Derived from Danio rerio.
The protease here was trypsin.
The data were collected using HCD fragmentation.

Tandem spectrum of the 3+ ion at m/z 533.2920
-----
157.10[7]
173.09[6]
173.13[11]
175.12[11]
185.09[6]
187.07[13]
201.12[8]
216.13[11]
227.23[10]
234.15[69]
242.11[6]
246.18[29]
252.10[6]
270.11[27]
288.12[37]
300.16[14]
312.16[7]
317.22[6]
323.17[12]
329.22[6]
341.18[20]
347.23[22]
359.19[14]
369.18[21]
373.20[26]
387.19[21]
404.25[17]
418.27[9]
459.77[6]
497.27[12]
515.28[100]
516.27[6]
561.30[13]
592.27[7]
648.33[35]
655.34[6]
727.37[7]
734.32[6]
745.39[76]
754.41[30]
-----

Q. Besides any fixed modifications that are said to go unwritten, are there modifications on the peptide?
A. No, none to report.

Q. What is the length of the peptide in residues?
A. 15 amino acid residues.

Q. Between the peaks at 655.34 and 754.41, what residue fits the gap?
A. The gap amounts to 99.07; the matching residue is valine (V) at residue mass 99.07.

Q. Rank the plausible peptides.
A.
1. LSNKPDVVPSGVTER	99%

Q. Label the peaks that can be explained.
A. 173.13: a2 | 175.12: y1 | 201.12: b2 | 242.11: int. PSG | 312.16: int. PDV | 341.18: int. KPD | 373.20: y7^2+ | 387.19: int. GVTE | 561.30: y5 | 648.33: y6 | 655.34: b6 | 727.37: y7-H2O | 745.39: y7 | 754.41: b7

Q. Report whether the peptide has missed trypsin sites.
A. The peptide contains none.